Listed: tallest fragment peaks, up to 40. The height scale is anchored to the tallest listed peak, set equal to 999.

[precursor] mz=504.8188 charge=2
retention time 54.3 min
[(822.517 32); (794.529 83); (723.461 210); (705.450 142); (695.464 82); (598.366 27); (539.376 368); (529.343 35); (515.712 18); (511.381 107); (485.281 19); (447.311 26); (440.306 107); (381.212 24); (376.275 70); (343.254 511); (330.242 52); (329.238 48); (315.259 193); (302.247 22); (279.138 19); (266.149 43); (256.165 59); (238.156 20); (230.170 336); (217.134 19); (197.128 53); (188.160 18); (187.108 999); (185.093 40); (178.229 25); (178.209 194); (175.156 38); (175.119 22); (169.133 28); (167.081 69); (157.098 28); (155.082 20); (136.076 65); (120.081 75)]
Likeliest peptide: (tmt)-LPVPSVPA
Probability correct: 95%
PTMs: a TMT 6/10/11-plex tag on the N-terminus | Molecular formula: C45[13C]4H82N9[15N]O12 | Explained intensity: 76% | Backbone bonds with an ion: 5 of 7 | From protein: Carnitine O-palmitoyltransferase 1, muscle isoform (Cpt1b, Q924X2) | Termini: one end was not made by the enzyme | Stretches of unproven order: P4-S5, P7-A8
Interpreted peaks: y2 +PA (187.108), b1 +(tmt)-L (343.254), b2 +P (440.306), b3 +V (539.376), b5 +PS (723.461), b5-H2O (705.450), a1 (315.259), a3 (511.381), a5 (695.464), internal PS-CO (157.098), internal PS-H2O (167.081), internal PV-CO (169.133), internal PS (185.093), internal PV (197.128), internal PVPS (381.212), cleaved tag (230.170)

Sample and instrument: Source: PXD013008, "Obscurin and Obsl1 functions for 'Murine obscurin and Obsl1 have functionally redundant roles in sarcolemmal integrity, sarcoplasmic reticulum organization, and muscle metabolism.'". The sample under study is from Mus musculus. Sample conditions: run type: fraction series; material: soleus muscle. Cleavage enzyme: trypsin. MS instrument: LTQ Orbitrap Elite | fragmentation: HCD.